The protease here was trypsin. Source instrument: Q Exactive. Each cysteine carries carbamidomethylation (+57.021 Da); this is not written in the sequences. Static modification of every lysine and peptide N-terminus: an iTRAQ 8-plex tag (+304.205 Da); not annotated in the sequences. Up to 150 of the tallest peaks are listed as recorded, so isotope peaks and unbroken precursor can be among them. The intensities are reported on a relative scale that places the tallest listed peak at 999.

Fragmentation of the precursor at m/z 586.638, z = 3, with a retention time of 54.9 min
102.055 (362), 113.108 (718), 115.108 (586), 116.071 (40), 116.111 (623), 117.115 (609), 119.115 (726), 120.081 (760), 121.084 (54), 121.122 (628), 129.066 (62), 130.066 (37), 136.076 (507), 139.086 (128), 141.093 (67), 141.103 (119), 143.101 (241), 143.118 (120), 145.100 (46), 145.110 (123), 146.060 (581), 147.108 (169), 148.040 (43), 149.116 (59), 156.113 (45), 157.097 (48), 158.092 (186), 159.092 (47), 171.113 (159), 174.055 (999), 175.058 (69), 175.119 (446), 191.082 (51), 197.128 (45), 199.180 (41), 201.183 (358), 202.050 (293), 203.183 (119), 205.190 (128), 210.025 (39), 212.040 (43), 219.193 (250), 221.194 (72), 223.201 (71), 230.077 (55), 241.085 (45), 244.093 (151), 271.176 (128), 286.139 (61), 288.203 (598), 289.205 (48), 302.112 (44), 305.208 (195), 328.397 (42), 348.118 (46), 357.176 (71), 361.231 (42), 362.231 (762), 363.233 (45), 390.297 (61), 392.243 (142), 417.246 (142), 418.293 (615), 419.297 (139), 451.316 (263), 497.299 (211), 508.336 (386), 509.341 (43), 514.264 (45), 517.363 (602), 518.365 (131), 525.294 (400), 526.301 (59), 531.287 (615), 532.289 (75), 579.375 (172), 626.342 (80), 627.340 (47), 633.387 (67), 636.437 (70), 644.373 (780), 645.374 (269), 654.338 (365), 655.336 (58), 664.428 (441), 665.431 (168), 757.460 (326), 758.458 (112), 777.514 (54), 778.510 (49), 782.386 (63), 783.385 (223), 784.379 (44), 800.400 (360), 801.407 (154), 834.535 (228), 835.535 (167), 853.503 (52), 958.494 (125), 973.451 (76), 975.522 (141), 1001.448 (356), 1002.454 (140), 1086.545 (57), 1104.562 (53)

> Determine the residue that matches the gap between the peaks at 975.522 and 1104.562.
gap=129.040; residue=glutamate (E); residue mass=129.043

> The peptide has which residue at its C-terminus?
R = arginine.

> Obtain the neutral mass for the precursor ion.
Mass (neutral) 1756.892 Da, computed as (m/z − 1.00728) × 3.

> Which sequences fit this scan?
GYEEW[+31.9898]LLNEIR, 0.90

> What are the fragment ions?
102.06 = imm E, 113.11 = tag reporter, 115.11 = tag reporter, 116.11 = tag reporter, 117.12 = tag reporter, 119.12 = tag reporter, 121.12 = tag reporter, 136.08 = imm Y, 158.09 = y1-NH3, 159.09 = imm W, 175.12 = y1, 244.09 = internal-NE, 271.18 = y2-NH3, 288.20 = y2, 289.21 = y2 isotope, 348.12 = internal-EW[+31.9898], 357.18 = internal-LNE, 362.23 = b1, 363.23 = b1 isotope, 417.25 = y3, 497.30 = a2, 514.26 = y4-NH3, 525.29 = b2, 526.30 = b2 isotope, 531.29 = y4, 532.29 = y4 isotope, 626.34 = a3, 627.34 = a3 isotope, 644.37 = y5, 645.37 = y5 isotope, 654.34 = b3, 655.34 = b3 isotope, 757.46 = y6, 758.46 = y6 isotope, 783.39 = b4, 958.49 = y7-NH3, 973.45 = a5, 975.52 = y7, 1001.45 = b5, 1002.45 = b5 isotope, 1086.55 = y8-H2O, 1104.56 = y8

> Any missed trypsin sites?
Zero missed sites.